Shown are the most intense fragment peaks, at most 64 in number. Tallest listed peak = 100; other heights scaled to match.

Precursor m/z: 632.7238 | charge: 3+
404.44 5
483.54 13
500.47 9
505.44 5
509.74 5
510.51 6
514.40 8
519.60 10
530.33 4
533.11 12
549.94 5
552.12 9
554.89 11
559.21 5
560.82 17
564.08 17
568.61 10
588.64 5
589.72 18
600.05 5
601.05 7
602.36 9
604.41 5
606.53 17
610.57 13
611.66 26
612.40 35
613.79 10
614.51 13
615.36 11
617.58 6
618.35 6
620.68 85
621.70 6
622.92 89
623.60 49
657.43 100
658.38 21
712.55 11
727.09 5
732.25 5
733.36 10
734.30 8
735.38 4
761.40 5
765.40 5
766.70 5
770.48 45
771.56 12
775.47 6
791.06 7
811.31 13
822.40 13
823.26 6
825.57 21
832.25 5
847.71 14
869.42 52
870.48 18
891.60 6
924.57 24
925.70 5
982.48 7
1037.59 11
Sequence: TTLKKPSSAIVLPNVISK - 99%
Mods: none; Chemical formula: C86H154N22O25; Share of listed intensity explained: 43%; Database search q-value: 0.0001; Neutral mass: 1895.150 Da; Order not fixed by the main ion series: K5-P6, S7-I10, P13-V15, S17-K18
Interpreted peaks: 514.40: b10++, 564.08: b11++, 614.51: y12++, 620.68: b12++, 657.43: y6, 658.38: y6 13C, 727.09: y14++, 770.48: y7, 771.56: y7 13C, 775.47: b15++, 791.06: y15++, 825.57: b8-H2O, 832.25: b16++, 847.71: y16++, 869.42: y8, 870.48: y8 13C

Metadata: The study covers Bathymodiolus thermophilus and Bathymodiolus azoricus. Recorded for this sample: material: gill tissue. Digestion enzyme: trypsin. The fragment scans are low resolution (about ±0.5 m/z).